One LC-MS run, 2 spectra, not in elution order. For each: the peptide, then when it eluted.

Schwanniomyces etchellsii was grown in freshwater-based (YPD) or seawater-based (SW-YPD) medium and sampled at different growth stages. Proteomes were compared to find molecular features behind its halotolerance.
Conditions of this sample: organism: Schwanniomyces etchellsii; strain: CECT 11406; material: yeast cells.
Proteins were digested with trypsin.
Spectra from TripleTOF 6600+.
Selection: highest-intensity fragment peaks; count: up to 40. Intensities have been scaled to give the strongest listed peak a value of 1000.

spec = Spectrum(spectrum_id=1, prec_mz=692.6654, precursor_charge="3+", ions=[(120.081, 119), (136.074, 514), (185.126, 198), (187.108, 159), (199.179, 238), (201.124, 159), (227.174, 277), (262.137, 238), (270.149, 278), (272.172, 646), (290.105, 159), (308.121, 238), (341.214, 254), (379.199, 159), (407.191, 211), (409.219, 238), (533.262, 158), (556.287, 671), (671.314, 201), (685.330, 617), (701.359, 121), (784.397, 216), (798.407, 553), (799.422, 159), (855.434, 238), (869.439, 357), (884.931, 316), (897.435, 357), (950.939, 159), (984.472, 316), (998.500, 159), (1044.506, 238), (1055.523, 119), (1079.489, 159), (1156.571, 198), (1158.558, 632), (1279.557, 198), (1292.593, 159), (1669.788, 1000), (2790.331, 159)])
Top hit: GSYVGNRADSAEAIEFFSR (confidence 99%)
Fragment matches: imm(F) 120.081, imm(Y) 136.074, internal-AI 185.126, b3 308.121, a4 379.199, b4 407.191, y3 409.219, y4 556.287, y5 685.330, y6 798.407, y7 869.439, y16++ 884.931, y8 998.500, y10 1156.571, y15 1669.788
RT (min): 25.4

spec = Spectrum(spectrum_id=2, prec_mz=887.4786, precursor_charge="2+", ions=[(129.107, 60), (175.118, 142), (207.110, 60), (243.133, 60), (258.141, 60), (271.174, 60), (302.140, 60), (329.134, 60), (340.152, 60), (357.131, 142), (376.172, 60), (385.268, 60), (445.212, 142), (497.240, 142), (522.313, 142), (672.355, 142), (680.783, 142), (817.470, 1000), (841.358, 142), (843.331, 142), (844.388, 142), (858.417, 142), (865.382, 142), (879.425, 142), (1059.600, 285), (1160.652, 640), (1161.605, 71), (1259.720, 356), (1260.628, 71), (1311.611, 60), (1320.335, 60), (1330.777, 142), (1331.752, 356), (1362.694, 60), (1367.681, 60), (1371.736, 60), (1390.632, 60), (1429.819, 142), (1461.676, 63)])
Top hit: AASDVAVTELPPTHPIR (confidence 99%)
Fragment matches: y1 175.118, internal-EL 243.133, y2-NH3 271.174, b6-H2O 497.240, y4 522.313, y7 817.470, b9 844.388, y9 1059.600, y10 1160.652, y11 1259.720, y13 1429.819
RT (min): 16.5